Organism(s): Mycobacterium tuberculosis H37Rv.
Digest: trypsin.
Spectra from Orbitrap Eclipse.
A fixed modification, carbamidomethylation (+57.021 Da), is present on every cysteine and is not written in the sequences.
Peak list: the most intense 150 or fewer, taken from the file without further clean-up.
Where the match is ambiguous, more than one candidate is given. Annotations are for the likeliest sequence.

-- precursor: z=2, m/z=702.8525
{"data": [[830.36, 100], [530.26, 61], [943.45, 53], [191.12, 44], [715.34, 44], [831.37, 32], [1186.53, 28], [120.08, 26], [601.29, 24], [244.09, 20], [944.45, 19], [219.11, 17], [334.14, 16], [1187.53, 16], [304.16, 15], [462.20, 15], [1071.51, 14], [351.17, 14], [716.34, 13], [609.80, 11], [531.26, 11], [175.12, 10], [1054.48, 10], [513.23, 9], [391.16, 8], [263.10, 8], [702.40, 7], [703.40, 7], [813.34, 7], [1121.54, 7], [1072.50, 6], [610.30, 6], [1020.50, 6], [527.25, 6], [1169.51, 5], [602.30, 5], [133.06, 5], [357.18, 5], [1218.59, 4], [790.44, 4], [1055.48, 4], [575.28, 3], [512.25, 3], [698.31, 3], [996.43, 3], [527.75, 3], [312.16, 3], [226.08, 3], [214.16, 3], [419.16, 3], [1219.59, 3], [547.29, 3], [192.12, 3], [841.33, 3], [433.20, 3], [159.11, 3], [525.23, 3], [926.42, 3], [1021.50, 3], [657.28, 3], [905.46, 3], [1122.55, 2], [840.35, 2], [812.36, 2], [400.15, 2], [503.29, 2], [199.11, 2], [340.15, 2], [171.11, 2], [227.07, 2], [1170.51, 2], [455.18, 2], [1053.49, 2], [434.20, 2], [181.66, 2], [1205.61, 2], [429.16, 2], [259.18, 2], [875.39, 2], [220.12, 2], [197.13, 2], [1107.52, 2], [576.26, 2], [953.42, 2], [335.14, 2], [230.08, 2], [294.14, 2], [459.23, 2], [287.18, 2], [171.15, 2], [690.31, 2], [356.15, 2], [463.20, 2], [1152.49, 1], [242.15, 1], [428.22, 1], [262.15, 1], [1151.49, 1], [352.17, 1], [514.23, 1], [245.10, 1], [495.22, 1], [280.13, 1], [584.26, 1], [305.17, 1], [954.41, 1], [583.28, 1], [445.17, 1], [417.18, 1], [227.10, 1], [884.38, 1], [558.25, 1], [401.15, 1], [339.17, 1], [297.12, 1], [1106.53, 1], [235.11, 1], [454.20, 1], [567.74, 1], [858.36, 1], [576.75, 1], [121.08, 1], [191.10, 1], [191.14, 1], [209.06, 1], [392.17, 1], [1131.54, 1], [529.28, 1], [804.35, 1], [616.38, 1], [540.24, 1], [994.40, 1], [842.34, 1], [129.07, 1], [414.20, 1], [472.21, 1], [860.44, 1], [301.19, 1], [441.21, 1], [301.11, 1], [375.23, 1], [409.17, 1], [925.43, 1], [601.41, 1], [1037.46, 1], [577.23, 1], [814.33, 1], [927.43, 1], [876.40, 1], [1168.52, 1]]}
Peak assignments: 175.12: y1, 262.15: y2, 375.23: y3, 503.29: y5, 616.38: y6, 790.44: y8, 905.46: y9, 1020.50: y10, 1121.54: y11, 1218.59: y12, 609.80: y12++, 601.29: y12-NH3++, 159.11: a2, 610.30: y12++ isotope, 1021.50: y10 isotope, 1122.55: y11 isotope, 1219.59: y12 isotope
Peptide candidates:
1) SVPTDDSSLGALSR	good
Modifications: none
Theoretical neutral mass: 1403.6892 Da
Intensity explained: 10%
Cleavages seen: 10 of 13
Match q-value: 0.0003
Species: Mycobacterium tuberculosis
Observed mass: 1403.690 Da
Order not fixed by the main ion series: S1-V2, G10-A11
Probably mixed in: AFDQIDNAPEER [z=2] - 219.11: b2, 304.16: y2, 334.14: b3, 433.20: y3, 462.20: b4, 530.26: y4, 575.28: b5, 690.31: b6, 715.34: y6, 804.35: b7, 830.36: y7, 875.39: b8, 943.45: y8, 1071.51: y9, 1186.53: y10